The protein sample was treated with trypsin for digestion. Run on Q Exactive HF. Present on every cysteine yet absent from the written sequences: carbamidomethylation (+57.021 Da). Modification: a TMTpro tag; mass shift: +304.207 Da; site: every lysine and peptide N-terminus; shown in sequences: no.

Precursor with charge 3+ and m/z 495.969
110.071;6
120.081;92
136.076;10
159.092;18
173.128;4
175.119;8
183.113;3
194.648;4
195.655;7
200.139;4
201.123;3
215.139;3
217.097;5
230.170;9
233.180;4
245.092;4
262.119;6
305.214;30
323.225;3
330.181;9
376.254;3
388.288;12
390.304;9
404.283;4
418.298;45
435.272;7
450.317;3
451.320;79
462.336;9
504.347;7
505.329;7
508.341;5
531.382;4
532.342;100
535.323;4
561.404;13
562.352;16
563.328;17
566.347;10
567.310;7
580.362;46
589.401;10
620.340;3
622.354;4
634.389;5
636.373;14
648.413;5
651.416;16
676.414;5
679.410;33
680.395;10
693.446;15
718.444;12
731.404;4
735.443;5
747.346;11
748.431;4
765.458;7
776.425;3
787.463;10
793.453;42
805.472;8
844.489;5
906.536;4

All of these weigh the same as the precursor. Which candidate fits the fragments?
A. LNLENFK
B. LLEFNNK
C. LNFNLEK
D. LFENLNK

Choice C, LNFNLEK.

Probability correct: 99%
Matched peaks: 532.342 b2, 120.081 immonium F, 451.320 y1, 580.362 y2, 418.298 b1, 793.453 b4, 679.410 b3, 305.214 whole tag, 562.352 y2-H2O, 651.416 a3, 693.446 y3, 390.304 a1, 504.347 a2, 765.458 a4, 262.119 internal NF, 676.414 y3-NH3, 906.536 b5, 776.425 b4-NH3